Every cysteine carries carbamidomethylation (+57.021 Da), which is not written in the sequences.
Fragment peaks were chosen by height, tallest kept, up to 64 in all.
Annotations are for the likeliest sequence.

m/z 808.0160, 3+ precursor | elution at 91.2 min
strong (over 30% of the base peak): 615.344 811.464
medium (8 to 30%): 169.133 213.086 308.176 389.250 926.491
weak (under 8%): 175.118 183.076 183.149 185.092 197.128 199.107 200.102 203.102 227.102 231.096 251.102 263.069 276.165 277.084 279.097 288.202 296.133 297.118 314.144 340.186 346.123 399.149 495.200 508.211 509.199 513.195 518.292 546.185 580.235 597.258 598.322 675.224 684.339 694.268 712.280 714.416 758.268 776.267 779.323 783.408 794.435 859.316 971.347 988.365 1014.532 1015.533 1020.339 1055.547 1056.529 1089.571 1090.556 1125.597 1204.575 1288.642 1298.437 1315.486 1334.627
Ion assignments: 811.464 [y7], 615.344 [y5], 926.491 [y8], 308.176 [y5++], 389.250 [y3], 169.133 [internal-PV-CO], 213.086 [internal-PD], 227.102 [internal-PE], 1204.575 [y10], 399.149 [internal-PDAD], 314.144 [b3], 175.118 [y1], 251.102 [internal-DY-CO], 714.416 [y6], 297.118 [b3-NH3], 200.102 [b2], 598.322 [y5-NH3], 675.224 [internal-PDADM(+15.99)E], 340.186 [internal-PEI], 276.165 [y2], 518.292 [y4], 197.128 [internal-PV], 712.280 [b7], 509.199 [b5-NH3], 346.123 [internal-TED], 296.133 [b3-H2O], 279.097 [internal-DY], 183.076 [b2-NH3], 694.268 [b7-H2O], 859.316 [b8], 546.185 [internal-PDADM(+15.99)], 185.092 [internal-PD-CO], 580.235 [b6-NH3], 597.258 [b6], 988.365 [b9], 199.107 [internal-PE-CO], 508.211 [b5-H2O], 231.096 [internal-ET], 971.347 [b9-NH3], 794.435 [y7-NH3], 277.084 [internal-M(+15.99)E], 203.102 [internal-ET-CO], 263.069 [internal-DM(+15.99)]
Best candidate: QANPDADM(+15.99)ETEDYDPVPEITR
Certainty: 99%
Modifications: oxidation on M8
Elemental formula: C100H152N26O42S
Theoretical neutral mass: 2421.0278 Da
Precursor mass error: -0.7 ppm
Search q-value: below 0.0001
Protein match: VCP (MEDL_2453, A0A8S3PVZ6)
Protein positions: 619-639
Observed mass: 2421.026 Da

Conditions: Sample organism: Mytilus edulis. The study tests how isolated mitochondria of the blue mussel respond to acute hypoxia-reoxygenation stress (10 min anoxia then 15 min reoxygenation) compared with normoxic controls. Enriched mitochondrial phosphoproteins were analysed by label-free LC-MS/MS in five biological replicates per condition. The protein sample was treated with trypsin for digestion. The mass spectrometer was Q Exactive.